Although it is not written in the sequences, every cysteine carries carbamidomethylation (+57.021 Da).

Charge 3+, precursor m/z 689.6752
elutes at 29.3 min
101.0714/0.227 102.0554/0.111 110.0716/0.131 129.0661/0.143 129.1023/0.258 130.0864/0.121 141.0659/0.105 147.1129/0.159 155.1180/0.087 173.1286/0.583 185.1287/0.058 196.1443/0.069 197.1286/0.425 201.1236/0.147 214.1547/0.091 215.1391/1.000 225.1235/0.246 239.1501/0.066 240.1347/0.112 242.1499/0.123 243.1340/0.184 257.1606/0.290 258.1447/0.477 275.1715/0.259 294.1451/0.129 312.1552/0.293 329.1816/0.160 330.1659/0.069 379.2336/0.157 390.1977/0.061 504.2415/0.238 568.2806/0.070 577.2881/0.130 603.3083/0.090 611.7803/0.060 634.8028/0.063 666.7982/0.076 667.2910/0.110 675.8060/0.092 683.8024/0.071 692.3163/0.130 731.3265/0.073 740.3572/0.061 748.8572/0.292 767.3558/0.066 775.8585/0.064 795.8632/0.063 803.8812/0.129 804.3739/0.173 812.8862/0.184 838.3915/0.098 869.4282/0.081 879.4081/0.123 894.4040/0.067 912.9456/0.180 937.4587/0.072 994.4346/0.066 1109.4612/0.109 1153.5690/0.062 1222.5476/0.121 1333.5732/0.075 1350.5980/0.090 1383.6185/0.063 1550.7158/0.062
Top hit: ELSIQIDDERQHVNDQK, probability 99%
Mass error: +0.4 ppm | Matched intensity: 71% | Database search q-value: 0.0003 | Protein match: Cingulin (Cgn, P59242) | Protein positions: 1072-1088 | Observed mass: 2066.004 Da
Explained peaks: 147.11 = y1, 275.17 = y2, 390.20 = y3, 504.24 = y4, 603.31 = y5, 1153.57 = y9, 577.29 = y9^2, 634.80 = y10^2, 1383.62 = y11, 692.32 = y11^2, 748.86 = y12^2, 812.89 = y13^2, 869.43 = y14^2, 912.95 = y15^2, 243.13 = b2, 330.17 = b3, 129.10 = y1-18, 130.09 = y1-17, 257.16 = y2-18, 258.14 = y2-17, 568.28 = y9-18^2, 683.80 = y11-17^2, 803.88 = y13-18^2, 804.37 = y13-17^2, 225.12 = b2-18, 312.16 = b3-18, 102.06 = a1, 215.14 = a2, 173.13 = internal-LS-28, 201.12 = internal-LS, 214.15 = internal-IQ-28, 242.15 = internal-IQ, 329.18 = internal-SIQ, 101.07 = Imm-Q, 110.07 = Imm-H

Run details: Material from Mus musculus was analysed. Conditions of this sample: fraction: SAX fraction pH 3. Cleavage enzyme: trypsin. Method used for fragmentation: HCD.